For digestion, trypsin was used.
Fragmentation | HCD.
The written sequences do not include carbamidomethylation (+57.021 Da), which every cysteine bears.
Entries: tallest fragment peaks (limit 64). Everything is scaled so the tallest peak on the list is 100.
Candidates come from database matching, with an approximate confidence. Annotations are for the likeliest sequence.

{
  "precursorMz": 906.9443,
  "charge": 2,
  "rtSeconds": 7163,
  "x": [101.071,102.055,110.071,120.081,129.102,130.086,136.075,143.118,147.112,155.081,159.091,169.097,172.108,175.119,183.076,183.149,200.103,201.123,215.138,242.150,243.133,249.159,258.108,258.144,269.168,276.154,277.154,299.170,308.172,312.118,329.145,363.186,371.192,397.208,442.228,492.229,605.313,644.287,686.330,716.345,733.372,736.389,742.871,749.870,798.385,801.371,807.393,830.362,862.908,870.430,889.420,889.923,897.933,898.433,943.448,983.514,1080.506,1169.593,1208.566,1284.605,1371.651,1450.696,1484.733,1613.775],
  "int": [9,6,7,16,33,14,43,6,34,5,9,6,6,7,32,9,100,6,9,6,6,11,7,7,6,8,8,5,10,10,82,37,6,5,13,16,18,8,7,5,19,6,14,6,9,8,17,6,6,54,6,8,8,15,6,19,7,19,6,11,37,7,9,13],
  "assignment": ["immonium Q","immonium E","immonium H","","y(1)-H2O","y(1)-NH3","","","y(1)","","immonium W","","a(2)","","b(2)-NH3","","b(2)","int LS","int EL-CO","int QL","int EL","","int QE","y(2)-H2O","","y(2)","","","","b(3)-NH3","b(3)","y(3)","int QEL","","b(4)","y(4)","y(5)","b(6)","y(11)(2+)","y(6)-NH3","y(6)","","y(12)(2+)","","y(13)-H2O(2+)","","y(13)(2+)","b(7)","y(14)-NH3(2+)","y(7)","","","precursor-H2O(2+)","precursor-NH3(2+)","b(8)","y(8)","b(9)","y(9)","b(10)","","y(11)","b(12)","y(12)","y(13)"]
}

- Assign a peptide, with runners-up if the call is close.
  AQELSDWIHQLESEK, high, 99%

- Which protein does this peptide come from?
  Troponin T, slow skeletal muscle (TNNT1, P13805), residues 223 to 237.

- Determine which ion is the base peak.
  What appears at m/z 200.103 is b(2), namely the first 2 residues (AQ), charge 1+.